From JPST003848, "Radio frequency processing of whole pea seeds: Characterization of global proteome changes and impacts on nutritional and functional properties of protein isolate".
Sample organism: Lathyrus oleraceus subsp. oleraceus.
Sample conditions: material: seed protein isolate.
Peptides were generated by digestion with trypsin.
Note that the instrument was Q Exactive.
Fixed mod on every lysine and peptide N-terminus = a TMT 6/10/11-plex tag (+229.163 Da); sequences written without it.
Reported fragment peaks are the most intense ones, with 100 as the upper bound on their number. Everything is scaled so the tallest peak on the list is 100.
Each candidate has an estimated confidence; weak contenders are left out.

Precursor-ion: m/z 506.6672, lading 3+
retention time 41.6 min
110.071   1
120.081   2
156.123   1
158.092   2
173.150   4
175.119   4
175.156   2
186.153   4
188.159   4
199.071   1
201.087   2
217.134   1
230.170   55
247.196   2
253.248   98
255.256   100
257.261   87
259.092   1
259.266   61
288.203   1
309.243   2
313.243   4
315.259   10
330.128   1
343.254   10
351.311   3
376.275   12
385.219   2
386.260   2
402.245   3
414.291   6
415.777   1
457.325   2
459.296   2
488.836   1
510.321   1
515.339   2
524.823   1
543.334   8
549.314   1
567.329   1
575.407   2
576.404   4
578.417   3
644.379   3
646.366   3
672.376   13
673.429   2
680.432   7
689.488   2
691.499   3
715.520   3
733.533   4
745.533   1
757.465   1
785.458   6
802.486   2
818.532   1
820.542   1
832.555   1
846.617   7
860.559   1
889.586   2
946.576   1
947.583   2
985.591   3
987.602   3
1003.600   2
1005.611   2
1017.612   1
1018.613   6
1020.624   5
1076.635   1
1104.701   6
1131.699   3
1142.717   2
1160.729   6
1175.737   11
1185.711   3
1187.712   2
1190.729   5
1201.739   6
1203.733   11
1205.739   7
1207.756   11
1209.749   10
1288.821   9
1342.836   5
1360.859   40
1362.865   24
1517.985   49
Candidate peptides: {"LAEEIKK": "85%", "none of these": "15%"}
Chemical formula: C61[13C]12H127N12[15N]3O18
Calculated monoisotopic mass: 1516.9797 Da
Precursor mass error: +0.0 ppm
Matched intensity: 26%
Bond coverage: 6 of 6
Measured neutral mass: 1516.980 Da
Order not shown by the fragments: none
Annotated peaks:
376.275,y1
733.533,y2
846.617,y3
1104.701,y5
1175.737,y6
343.254,b1
414.291,b2
543.334,b3
672.376,b4
785.458,b5
1142.717,b6
715.520,y2-H2O
315.259,a1
515.339,a3
644.379,a4
757.465,a5
1517.985,precursor
230.170,whole tag